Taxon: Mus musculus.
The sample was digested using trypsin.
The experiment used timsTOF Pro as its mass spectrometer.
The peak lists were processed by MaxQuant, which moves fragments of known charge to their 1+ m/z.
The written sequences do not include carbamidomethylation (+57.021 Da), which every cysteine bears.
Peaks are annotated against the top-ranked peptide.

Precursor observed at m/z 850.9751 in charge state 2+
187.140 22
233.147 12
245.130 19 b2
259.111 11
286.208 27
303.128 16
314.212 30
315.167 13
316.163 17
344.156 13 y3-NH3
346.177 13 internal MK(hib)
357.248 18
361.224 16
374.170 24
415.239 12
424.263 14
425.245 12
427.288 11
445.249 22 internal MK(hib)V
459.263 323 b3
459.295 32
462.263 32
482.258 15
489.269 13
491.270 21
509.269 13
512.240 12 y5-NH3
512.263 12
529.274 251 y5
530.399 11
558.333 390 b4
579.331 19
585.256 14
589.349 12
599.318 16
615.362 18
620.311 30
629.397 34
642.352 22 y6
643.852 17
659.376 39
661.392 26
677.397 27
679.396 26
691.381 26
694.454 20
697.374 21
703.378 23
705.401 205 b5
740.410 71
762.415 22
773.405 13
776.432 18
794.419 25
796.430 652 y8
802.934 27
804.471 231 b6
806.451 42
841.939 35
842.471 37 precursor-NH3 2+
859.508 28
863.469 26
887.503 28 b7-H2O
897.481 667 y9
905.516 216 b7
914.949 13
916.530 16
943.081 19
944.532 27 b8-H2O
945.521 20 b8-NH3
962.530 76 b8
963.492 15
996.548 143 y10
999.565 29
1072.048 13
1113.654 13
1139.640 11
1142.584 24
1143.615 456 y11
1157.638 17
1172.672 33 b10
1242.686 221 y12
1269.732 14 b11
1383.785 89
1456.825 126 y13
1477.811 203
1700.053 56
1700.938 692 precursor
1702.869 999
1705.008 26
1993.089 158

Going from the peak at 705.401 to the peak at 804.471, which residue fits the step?
Spacing 99.070 -> valine (V), residue mass 99.068.

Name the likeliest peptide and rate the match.
LMK(hib)VFVTGPLPAEGR 90%

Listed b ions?
b2, b3, b4, b5, b6, b7, b8, b10 and b11.

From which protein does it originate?
Glyoxylate reductase/hydroxypyruvate reductase (Grhpr, Q91Z53), residues 6 to 20.